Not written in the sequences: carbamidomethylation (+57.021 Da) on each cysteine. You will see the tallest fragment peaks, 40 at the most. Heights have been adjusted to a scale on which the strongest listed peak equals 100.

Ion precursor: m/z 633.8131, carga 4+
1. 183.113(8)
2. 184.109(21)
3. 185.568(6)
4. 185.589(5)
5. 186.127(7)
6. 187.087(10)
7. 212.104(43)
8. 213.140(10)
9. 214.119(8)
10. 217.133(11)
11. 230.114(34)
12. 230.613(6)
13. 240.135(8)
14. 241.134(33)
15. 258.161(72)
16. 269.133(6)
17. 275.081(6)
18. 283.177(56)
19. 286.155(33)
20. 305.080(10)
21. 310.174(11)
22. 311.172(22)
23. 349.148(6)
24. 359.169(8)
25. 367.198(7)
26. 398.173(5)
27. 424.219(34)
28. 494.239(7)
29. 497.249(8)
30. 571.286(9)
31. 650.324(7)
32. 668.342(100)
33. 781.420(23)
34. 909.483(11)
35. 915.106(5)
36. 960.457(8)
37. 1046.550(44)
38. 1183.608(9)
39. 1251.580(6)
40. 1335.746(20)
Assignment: AGTVWVNCYNALHHQLPFGGYK
Confidence in the match: fairly high, 90%
Close rivals: n/a
PTMs: only the fixed ones
Chemical formula: C117H166N32O30S
Mass error: +2.5 ppm
Intensity explained: 66%
Bonds covered: 10 of 21
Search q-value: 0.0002
Neutral mass: 2531.223 Da
Residues whose order the peaks leave open: A1-T3, V4-L12, Y21-K22
Explained peaks:
310.174	y2
367.198	y3
424.219	y4
571.286	y5
668.342	y6
781.420	y7
909.483	y8
1046.550	y9
1183.608	y10
230.114	b3
212.104	b3-H2O
311.172	b4-H2O
497.249	b5-H2O
214.119	int VN
258.161	int VW-CO
275.081	int NC
286.155	int VW
349.148	int YNA
359.169	int PFGG

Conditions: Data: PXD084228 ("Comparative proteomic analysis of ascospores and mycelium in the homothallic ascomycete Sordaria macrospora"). Source organism: Sordaria macrospora. Sample details: genotype: wild type; medium: SWG medium. Proteolysis: trypsin. Instrument used: Q Exactive HF. Fragmentation used: HCD.